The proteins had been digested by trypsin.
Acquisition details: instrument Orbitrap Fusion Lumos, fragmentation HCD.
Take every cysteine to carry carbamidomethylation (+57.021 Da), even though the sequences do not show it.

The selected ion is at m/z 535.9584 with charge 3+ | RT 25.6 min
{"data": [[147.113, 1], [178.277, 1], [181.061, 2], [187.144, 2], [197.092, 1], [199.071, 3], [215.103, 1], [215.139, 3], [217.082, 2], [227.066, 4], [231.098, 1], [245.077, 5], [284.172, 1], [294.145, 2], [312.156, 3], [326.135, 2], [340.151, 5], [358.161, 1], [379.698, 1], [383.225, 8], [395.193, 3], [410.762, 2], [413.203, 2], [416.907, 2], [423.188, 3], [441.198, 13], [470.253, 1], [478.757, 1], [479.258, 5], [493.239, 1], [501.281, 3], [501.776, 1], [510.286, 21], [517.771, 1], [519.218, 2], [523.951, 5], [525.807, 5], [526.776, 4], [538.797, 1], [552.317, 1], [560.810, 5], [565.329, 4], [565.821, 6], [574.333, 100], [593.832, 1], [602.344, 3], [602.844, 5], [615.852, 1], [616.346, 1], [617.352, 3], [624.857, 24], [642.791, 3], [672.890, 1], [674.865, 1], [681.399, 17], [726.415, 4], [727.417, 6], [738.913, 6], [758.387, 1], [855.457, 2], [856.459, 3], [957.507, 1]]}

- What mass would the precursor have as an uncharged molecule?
  1604.853 Da, the result of (m/z minus 1.00728) times 3.

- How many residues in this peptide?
  Number of residues: 13.

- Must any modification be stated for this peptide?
  Nope.

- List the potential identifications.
  EDLTPTERVYVRK
Match confidence: 0.99

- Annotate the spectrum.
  {"y1": 147.113, "int LT-CO": 187.144, "int LT": 215.139, "a2": 217.082, "b2-H2O": 227.066, "int TE": 231.098, "b2": 245.077, "b3-H2O": 340.151, "b3": 358.161, "y6 2+": 410.762, "y10 3+": 416.907, "b4-H2O": 441.198, "y8 2+": 525.807, "y9-H2O 2+": 565.329, "y9-NH3 2+": 565.821, "y9 2+": 574.333, "y10-H2O 2+": 615.852, "y10-NH3 2+": 616.346, "y10 2+": 624.857, "y11-NH3 2+": 672.890, "y11 2+": 681.399, "y12 2+": 738.913}